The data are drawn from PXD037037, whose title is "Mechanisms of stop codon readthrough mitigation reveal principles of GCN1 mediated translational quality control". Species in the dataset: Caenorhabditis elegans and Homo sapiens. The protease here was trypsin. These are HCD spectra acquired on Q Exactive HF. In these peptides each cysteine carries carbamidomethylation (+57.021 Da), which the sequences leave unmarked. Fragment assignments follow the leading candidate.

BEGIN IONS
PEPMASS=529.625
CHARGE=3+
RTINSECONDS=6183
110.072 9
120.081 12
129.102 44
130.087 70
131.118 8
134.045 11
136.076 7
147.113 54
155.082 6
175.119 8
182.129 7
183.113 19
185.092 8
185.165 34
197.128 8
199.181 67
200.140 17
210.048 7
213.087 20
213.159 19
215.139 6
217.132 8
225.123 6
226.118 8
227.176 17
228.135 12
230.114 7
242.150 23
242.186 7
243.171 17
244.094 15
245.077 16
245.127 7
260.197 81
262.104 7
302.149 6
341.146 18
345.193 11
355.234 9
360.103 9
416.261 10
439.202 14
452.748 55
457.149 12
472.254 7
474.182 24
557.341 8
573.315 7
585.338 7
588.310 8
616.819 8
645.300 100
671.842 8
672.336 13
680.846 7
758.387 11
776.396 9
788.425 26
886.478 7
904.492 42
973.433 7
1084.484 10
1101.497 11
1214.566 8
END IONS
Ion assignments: 147.113 is y(1)+, 260.197 is y(2)+, 904.492 is y(7)+, 452.748 is y(7)++, 616.819 is y(10)++, 680.846 is y(11)++, 227.176 is b(2)+, 355.234 is b(3)+, 129.102 is y(1)-H2O+, 130.087 is y(1)-NH3+, 242.186 is y(2)-H2O+, 243.171 is y(2)-NH3+, 886.478 is y(7)-H2O+, 671.842 is y(11)-H2O++, 672.336 is y(11)-NH3++, 199.181 is a(2)+, 185.092 is int(DP-CO), 200.140 is int(QV-CO), 213.087 is int(DP), 228.135 is int(QV), 242.150 is int(LQ), 645.300 is int(PREFD), 758.387 is int(PREFDL), 120.081 is imm F
Possible identities: {"ILQVNDPREFDLK": 0.90}
PTMs: none; Molecular formula: C71H115N19O22; Calculated mass: 1585.8464 Da; Explained intensity: 62%; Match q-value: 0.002; From protein: Calponin-homology (CH) domain-containing protein (fln-1, U4PBJ9); Protein positions: 272-284; Measured neutral mass: 1585.853 Da